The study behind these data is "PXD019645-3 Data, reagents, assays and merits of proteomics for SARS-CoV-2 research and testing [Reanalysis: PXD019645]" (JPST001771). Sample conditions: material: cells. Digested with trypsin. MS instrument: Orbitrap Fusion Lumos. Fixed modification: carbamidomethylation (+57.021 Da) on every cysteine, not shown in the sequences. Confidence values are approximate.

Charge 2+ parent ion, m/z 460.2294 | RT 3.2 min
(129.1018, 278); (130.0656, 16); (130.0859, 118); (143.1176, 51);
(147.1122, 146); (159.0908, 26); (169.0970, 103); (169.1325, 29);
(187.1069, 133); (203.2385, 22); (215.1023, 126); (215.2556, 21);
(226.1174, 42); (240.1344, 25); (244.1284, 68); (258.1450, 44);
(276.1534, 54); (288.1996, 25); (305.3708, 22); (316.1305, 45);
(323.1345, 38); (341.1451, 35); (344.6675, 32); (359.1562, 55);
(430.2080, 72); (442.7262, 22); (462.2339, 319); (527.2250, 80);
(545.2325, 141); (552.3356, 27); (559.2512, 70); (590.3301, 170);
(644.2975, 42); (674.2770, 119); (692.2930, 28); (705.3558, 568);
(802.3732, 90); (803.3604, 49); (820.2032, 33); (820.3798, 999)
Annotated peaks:
147.1122	y1
276.1534	y2
462.2339	y3
590.3301	y4
705.3558	y5
820.3798	y6
215.1023	b2
644.2975	b5
129.1018	y1-H2O
130.0859	y1-NH3
258.1450	y2-H2O
344.6675	y5-NH3^2+
802.3732	y6-H2O
803.3604	y6-NH3
187.1069	a2
244.1284	internal-DK
316.1305	internal-WE
359.1562	internal-DDK
430.2080	internal-DKW
545.2325	internal-DDKW
559.2512	internal-DKWE
159.0908	imm(W)
First choice: VDDKWEK
Confidence: very high
Modifications: none
Molecular formula: C41H62N10O14
Share of listed intensity explained: 83%
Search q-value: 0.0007
Residues whose order the peaks leave open: none